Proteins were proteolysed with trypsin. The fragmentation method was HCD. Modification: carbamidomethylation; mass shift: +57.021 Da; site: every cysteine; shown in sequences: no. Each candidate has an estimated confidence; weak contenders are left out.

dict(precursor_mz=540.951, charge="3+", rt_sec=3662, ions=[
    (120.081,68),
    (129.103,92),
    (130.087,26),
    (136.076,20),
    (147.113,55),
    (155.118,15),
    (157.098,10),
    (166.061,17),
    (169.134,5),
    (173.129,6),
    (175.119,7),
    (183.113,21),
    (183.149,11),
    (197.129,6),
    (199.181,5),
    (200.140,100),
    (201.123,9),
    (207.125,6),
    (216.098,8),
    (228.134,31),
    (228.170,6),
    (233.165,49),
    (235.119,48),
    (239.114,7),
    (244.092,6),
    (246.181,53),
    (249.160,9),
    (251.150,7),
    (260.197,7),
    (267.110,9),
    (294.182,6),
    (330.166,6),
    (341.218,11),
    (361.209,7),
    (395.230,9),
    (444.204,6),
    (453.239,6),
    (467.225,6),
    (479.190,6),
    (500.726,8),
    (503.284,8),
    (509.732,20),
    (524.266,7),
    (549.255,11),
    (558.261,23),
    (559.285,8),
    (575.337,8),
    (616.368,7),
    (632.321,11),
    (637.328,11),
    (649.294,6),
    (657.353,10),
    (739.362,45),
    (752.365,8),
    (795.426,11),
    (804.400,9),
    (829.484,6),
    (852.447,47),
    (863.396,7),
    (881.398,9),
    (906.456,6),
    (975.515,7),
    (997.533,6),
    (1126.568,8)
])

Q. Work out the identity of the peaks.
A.
y1: 147.113
y2: 246.181
y3: 361.209
y5: 575.337
y9: 997.533
y10: 1126.568
y11^2+: 632.321
y1-H2O: 129.103
y1-NH3: 130.087
y2-H2O: 228.170
a2: 233.165
TID internal: 330.166
HTID internal: 467.225
PHEN(+0.98) internal: 479.190
PHEN(+0.98)GI internal: 649.294
imm. F: 120.081

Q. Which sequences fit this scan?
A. FIPHEN(+0.98)GIHTIDVK [95%]

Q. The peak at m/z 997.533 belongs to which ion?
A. At m/z 997.533: y9, corresponding to the last 9 residues (NGIHTIDVK), charge 1+.

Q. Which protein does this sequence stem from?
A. Filamin-B (Flnb, Q80X90), residues 2347 to 2360.

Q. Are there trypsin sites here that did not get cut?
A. None were missed.

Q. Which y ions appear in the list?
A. y1, y2, y3, y5, y9, y10 and y11.